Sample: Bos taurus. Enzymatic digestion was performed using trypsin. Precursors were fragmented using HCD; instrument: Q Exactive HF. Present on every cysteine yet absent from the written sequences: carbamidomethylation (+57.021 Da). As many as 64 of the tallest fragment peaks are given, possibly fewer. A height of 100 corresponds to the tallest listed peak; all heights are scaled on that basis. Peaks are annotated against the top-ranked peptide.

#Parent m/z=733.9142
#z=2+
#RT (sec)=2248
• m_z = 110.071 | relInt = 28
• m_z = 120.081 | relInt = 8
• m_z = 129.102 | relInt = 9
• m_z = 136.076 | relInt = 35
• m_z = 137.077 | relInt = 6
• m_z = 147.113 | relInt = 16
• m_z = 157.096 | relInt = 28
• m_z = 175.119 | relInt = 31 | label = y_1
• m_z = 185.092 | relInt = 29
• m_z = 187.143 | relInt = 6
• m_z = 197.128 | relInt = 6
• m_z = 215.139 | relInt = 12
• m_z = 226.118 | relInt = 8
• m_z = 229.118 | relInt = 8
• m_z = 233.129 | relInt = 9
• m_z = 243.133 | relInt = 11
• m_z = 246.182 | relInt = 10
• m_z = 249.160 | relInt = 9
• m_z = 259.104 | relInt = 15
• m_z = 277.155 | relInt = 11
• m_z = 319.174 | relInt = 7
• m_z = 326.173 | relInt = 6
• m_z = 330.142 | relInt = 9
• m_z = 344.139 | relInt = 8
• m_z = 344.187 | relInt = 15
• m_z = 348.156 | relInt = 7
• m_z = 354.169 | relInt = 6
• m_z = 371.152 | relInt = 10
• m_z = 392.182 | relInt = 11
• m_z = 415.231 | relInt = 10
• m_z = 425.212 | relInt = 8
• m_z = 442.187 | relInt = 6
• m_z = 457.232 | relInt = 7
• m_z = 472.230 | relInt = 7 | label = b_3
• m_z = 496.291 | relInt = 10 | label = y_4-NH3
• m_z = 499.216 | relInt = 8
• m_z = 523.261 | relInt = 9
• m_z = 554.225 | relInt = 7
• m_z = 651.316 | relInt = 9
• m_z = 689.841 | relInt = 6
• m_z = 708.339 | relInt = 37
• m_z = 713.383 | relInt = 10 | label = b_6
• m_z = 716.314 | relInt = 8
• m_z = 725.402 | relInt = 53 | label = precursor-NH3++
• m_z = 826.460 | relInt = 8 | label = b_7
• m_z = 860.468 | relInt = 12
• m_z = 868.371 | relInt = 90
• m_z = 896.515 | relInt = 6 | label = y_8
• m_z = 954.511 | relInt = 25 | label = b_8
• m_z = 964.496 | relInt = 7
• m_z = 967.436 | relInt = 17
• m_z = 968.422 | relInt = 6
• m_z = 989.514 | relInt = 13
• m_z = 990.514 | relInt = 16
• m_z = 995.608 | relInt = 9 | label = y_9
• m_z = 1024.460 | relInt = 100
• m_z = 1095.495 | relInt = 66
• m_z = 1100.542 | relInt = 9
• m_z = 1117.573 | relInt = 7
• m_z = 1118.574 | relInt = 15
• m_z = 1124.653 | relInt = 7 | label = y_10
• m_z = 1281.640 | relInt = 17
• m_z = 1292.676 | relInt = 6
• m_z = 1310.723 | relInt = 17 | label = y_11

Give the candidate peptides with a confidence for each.
RWEVAALQPQLR
Chance of being right: 99%

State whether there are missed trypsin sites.
Missed cleavages: 1; C-terminal to R1.

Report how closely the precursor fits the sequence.
m/z calculated: 733.9150. Resulting error: -1.0 ppm.

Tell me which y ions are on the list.
y1, y8, y9, y10 and y11.

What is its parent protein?
Cytochrome b-c1 complex subunit 2, mitochondrial (UQCRC2, P23004), residues 148 to 159 (not unique: other genes encoding it, 2).